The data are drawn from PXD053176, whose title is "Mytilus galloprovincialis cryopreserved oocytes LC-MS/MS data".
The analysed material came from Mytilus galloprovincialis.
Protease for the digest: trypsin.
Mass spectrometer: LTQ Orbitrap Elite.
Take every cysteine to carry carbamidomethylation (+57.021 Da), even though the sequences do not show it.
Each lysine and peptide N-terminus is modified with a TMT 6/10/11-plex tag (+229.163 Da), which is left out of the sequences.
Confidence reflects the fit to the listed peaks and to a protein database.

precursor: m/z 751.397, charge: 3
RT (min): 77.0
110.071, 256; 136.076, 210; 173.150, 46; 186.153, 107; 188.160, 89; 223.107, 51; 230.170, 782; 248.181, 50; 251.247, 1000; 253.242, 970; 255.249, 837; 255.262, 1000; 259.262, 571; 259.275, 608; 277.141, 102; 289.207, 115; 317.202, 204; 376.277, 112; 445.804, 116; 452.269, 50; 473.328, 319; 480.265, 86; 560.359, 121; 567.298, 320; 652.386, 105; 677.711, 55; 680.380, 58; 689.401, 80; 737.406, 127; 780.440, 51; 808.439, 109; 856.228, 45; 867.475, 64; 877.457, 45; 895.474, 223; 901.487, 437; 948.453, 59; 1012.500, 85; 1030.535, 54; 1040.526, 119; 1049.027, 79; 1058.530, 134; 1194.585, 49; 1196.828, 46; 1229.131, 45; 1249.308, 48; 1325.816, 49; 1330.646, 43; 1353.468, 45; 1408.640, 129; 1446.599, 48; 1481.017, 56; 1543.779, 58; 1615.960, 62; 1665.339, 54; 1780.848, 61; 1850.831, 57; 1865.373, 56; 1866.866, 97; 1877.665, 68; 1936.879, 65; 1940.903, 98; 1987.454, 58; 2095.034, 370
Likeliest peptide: SYSIGASYHRPDESPK
Confidence in the match: secure
Mods: only the fixed ones
Molecular formula: C94[13C]8H156N24[15N]2O31
Calculated monoisotopic mass: 2251.1639 Da
Intensity explained: 36%
Backbone bonds with an ion: 13 of 15
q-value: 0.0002
Protein: VWFD domain-containing protein (MGAL_10B092382A, A0A8B6HNF8)
Protein positions: 1944-1959
Order not fixed by the main ion series: H9-R10, P11-D12
Marked peaks:
110.071,Imm-H
136.076,Imm-Y
230.170,intact tag
289.207,a1
317.202,b1
376.277,y1
452.269,a2
473.328,y2
480.265,b2
560.359,y3
567.298,b3
652.386,a4
680.380,b4
689.401,y4
737.406,b5
780.440,a6
808.439,b6
867.475,a7
877.457,b7-H2O
895.474,b7
901.487,y6
1030.535,a8
1040.526,b8-H2O
1058.530,b8